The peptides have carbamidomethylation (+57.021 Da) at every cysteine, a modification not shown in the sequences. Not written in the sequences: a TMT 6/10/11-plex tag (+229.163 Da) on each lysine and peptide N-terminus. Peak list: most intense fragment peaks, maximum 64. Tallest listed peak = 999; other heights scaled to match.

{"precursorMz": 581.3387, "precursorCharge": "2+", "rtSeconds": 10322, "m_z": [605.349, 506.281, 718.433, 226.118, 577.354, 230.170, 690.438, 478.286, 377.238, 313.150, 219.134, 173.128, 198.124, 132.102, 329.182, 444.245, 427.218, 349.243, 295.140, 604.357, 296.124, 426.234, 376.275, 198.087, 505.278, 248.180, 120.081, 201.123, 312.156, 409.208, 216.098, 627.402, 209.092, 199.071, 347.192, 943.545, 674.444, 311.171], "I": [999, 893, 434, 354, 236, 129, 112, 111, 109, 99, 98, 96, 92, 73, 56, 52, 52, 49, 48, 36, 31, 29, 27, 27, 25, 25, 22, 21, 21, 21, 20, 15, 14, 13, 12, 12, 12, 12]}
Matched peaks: [(132.102, "y1 +I"), (219.134, "y2 +S"), (347.192, "y3 +Q"), (444.245, "y4 +P"), (377.238, "b1 +F"), (506.281, "b2 +E"), (605.349, "b3 +V"), (718.433, "b4 +I"), (943.545, "b6 +PQ"), (201.123, "y2-H2O"), (329.182, "y3-H2O"), (426.234, "y4-H2O"), (427.218, "y4-NH3"), (349.243, "a1"), (478.286, "a2"), (577.354, "a3"), (690.438, "a4"), (198.087, "int(QS-H2O)"), (198.124, "int(PQ-CO)"), (216.098, "int(QS)"), (226.118, "int(PQ)"), (295.140, "int(PQS-H2O)"), (313.150, "int(PQS)"), (120.081, "imm(F)"), (230.170, "tag ion")]
Peptide candidates:
#1 FEVIPQSI: 99%
Theoretical neutral mass: 1160.6644 Da; Precursor error: -1.3 ppm; From protein: Transmembrane 9 superfamily member 4 (TM9SF4, Q92544); Location: 207-214; Order not shown by the fragments: none

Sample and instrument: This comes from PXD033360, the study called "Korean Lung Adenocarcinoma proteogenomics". This sample is of Homo sapiens origin. Experimental condition: material: lung tissue; clinical group: never-smoker lung adenocarcinoma without EGFR or ALK alteration; extract: tryptic peptides, high-pH reversed-phase fraction, global proteome; fraction: 23. The enzyme used for digestion was trypsin. Fragmentation by HCD; spectra measured on Q Exactive.